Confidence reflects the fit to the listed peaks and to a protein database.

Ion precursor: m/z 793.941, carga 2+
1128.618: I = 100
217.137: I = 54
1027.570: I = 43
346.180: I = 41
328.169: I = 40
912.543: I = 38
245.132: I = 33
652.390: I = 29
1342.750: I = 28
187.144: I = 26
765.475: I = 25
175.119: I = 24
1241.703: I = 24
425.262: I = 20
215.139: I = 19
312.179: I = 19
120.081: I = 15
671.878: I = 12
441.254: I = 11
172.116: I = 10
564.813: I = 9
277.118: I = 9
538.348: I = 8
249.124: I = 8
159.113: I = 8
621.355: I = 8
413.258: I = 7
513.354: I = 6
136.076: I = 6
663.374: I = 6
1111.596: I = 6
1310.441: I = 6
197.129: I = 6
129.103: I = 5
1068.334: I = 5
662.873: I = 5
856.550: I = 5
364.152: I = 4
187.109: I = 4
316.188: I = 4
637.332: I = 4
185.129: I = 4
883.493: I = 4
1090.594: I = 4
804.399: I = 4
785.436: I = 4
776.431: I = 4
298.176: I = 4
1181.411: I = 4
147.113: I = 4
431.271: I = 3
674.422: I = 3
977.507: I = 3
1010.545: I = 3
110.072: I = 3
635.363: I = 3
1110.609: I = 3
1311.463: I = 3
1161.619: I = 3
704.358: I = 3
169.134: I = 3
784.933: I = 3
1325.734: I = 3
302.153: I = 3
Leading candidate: MLTITDFINILHR
Probability: 99%
Alternative assignments: nothing close
Modifications: none | Share of listed intensity explained: 84%
Fragment ions:
1128.618 y9
217.137 a2
1027.570 y8
346.180 b3
328.169 b3-H2O
912.543 y7
245.132 b2
652.390 y5
1342.750 y11
187.144 int(LT-CO)
765.475 y6
175.119 y1
1241.703 y10
425.262 y3
215.139 int(LT)
312.179 y2
120.081 F immonium
671.878 y11(2+)
441.254 b4-H2O
564.813 y9(2+)
538.348 y4
621.355 y10(2+)
663.374 y11-H2O(2+) isotope
1111.596 y9-NH3
197.129 int(LT-H2O)
662.873 y11-H2O(2+)
364.152 int(TDF)
316.188 int(TIT)
804.399 b7-H2O
785.436 precursor-NH3(2+)
298.176 int(TIT-H2O)
1010.545 y8-NH3
110.072 H immonium
635.363 y5-NH3
1110.609 y9-H2O
784.933 precursor-H2O(2+)
1325.734 y11-NH3

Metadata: The sample was taken from Homo sapiens. Ion dissociation was performed by HCD.